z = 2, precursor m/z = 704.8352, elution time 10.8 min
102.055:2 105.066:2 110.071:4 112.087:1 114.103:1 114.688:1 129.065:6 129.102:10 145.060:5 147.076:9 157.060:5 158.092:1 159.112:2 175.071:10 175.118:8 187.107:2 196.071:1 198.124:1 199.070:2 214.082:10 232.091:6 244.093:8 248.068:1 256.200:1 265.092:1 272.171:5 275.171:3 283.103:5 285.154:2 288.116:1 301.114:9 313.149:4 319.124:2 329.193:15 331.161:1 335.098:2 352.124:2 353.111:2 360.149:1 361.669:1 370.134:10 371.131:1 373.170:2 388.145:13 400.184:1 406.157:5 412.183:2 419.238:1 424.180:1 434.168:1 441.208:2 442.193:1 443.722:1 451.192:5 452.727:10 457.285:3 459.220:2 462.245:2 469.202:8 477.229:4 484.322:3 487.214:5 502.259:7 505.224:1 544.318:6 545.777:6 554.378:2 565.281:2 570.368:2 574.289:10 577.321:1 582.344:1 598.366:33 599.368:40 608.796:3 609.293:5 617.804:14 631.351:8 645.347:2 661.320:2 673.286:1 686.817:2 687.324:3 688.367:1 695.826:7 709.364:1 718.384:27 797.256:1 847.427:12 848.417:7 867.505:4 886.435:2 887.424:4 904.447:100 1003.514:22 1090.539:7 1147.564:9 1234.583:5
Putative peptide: SSSGSVGESSSKGPR
Estimated confidence: 99%
Modifications: none
Protein: Keratin, type I cytoskeletal 10 (KRT10, P13645)
Location: 569-583
Taxon: Homo sapiens
Labelled peaks: 904.447 [y_9], 718.384 [y_7], 1003.514 [y_10], 329.193 [y_3], 617.804 [y_13++], 388.145 [b_5-H2O], 847.427 [y_8], 175.071 [b_2], 452.727 [y_9++], 214.082 [int SSG-H2O], 574.289 [y_12++], 1147.564 [y_12], 301.114 [b_4-H2O], 147.076 [a_2], 244.093 [b_3-H2O], 631.351 [y_6], 175.118 [y_1], 695.826 [p-H2O++], 502.259 [y_10++], 1090.539 [y_11], 545.777 [y_11++], 544.318 [y_5], 232.091 [int SSG], 157.060 [b_2-H2O], 406.157 [b_5], 609.293 [y_13-NH3++], 145.060 [int SG], 487.214 [b_6-H2O], 272.171 [y_2], 477.229 [a_6], 887.424 [y_9-NH3], 457.285 [y_4], 608.796 [y_13-H2O++], 187.107 [int SV], 886.435 [y_9-H2O], 373.170 [int SVGE], 102.055 [immonium E], 319.124 [b_4], 661.320 [y_14++], 565.281 [y_12-H2O++], 159.112 [int SV-CO], 505.224 [b_6], 158.092 [y_1-NH3], 443.722 [y_9-H2O++], 112.087 [immonium R-NH3], 331.161 [int SGSV]

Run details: Sample organism: Homo sapiens. Fragmented using HCD.